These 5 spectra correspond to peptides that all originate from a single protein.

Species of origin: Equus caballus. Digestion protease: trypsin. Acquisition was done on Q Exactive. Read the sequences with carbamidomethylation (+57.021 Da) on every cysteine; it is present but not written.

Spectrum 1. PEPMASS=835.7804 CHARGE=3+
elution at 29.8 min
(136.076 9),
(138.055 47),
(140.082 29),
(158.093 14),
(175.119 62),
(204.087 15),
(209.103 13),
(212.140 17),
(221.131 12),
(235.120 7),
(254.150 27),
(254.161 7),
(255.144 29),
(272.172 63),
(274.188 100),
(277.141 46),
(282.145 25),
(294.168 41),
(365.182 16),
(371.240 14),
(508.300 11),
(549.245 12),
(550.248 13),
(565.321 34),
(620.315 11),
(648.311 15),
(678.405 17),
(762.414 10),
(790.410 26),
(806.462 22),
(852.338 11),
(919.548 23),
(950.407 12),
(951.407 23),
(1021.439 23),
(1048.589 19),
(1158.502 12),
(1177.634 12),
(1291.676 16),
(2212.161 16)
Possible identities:
* HRPRPYPPNVNEEIQIGHVPR, confident, 99%
Labelled peaks:
y2: 272.172
y1: 175.119
b2-17: 277.141
b2: 294.168
y5: 565.321
y2-17: 255.144
b6-17: 790.410
y8: 919.548
y7: 806.462
y9: 1048.589
y6: 678.405
y19: 2212.161
y11: 1291.676
y1-17: 158.093
y3: 371.240
y10: 1177.634
y4: 508.300
immonium Y: 136.076
y2-18: 254.161

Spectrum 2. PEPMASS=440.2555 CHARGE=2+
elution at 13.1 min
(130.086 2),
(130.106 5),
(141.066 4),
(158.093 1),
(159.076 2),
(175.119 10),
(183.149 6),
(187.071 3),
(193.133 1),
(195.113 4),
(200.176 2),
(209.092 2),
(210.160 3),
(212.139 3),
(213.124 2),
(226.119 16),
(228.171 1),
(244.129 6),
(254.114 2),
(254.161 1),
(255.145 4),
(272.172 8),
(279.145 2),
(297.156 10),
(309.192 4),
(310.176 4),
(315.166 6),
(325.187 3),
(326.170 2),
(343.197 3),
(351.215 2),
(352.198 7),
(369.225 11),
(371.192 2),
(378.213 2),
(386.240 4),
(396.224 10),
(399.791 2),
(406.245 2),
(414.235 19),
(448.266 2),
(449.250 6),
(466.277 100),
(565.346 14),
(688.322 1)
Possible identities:
* ADKVPPPR, confident, 99%
Labelled peaks:
y4: 466.277
b4: 414.235
y5: 565.346
y3: 369.225
b3-18: 297.156
y1: 175.119
b4-18: 396.224
y2: 272.172
y3-17: 352.198
int DK: 244.129
y4-17: 449.250
b3: 315.166
a4: 386.240
int PP: 195.113
y2-17: 255.145
b2: 187.071
int DKV: 343.197
a2: 159.076
y4-18: 448.266
int KV-28: 200.176
y3-18: 351.215
y2-18: 254.161
int KV: 228.171
y1-17: 158.093

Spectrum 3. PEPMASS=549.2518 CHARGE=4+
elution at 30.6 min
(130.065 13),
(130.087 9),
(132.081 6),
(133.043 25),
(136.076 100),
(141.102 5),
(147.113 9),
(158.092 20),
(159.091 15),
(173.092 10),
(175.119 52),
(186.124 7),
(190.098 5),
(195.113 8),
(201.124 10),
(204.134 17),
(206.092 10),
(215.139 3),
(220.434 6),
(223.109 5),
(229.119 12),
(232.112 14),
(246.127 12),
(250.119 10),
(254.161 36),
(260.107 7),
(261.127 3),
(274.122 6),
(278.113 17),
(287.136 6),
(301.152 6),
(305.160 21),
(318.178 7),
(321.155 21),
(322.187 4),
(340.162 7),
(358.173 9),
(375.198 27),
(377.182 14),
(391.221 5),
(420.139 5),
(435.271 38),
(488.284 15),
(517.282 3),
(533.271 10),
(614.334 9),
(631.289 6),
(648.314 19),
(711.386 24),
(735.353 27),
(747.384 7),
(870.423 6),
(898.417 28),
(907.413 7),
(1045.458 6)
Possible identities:
* RPHETGGYM[Oxidation]LECVCLGNGK, confident, 99%
Labelled peaks:
immonium Y: 136.076
b2: 254.161
b8: 898.417
b7: 735.353
y4: 375.198
immonium C(cam): 133.043
y6: 648.314
y2: 204.134
int GGY: 278.113
y5: 488.284
int CV-28: 232.112
int CL-28: 246.127
y1-17: 130.087
y4-17: 358.173
y1: 147.113
y3: 318.178
int CV: 260.107
y8: 907.413
y7: 747.384
y2-18: 186.124
y6-17: 631.289
y3-17: 301.152
int CL: 274.122
a8: 870.423
b9: 1045.458
int CVC: 420.139
b3: 391.221
int M[Oxidation]L: 261.127

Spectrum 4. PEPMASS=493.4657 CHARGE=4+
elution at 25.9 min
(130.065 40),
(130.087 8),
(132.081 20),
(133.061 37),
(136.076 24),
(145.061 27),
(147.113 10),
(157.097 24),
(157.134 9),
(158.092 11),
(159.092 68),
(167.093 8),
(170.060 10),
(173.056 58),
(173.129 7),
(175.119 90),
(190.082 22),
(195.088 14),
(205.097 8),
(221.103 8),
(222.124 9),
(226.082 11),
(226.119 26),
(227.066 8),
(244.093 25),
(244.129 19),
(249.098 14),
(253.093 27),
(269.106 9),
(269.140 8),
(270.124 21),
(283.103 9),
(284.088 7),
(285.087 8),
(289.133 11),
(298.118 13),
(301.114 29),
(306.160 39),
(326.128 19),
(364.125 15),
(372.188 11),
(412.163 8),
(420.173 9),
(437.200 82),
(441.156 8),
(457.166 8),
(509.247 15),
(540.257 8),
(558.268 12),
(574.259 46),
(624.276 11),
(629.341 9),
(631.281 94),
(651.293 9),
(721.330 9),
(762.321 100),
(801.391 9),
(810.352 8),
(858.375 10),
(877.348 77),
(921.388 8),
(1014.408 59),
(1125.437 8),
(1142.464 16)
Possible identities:
* VGDQWDKQHDMGHMMR, confident, 99%
Labelled peaks:
y6: 762.321
y5: 631.281
y1: 175.119
y3: 437.200
y7: 877.348
immonium W: 159.092
y8: 1014.408
int GD: 173.056
y4: 574.259
y2: 306.160
int GDQ: 301.114
int GD-28: 145.061
int HD: 253.093
int DQ: 244.093
b2: 157.097
a3: 244.129
int MGH: 326.128
y9: 1142.464
int DKQH: 509.247
int GH: 195.088
int QWDK: 558.268
y2-17: 289.133
y1-17: 158.092
int DKQ: 372.188
y3-17: 420.173
int HM: 269.106
y9-17: 1125.437
int MGHM: 457.166
int HDMG: 441.156
int GH-28: 167.093

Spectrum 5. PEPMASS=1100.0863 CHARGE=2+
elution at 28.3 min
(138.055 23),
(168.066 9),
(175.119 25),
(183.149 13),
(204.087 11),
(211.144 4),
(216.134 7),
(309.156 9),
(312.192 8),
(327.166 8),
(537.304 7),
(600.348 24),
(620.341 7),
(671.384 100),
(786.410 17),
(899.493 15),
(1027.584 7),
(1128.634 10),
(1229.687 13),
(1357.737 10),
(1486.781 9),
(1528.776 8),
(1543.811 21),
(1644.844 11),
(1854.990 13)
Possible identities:
* ESKPLTGEQTTKLDAPTNLR, confident, 99%
Labelled peaks:
y6: 671.384
y1: 175.119
y5: 600.348
y14: 1543.811
y7: 786.410
y8: 899.493
int PL-28: 183.149
y11: 1229.687
y17: 1854.990
y15: 1644.844
y12: 1357.737
y10: 1128.634
y13: 1486.781
b14: 1528.776
b3-18: 327.166
int PLT: 312.192
y9: 1027.584
int SK: 216.134
b5-18: 537.304
int PL: 211.144

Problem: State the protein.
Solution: Fibronectin (FN1, Q28377).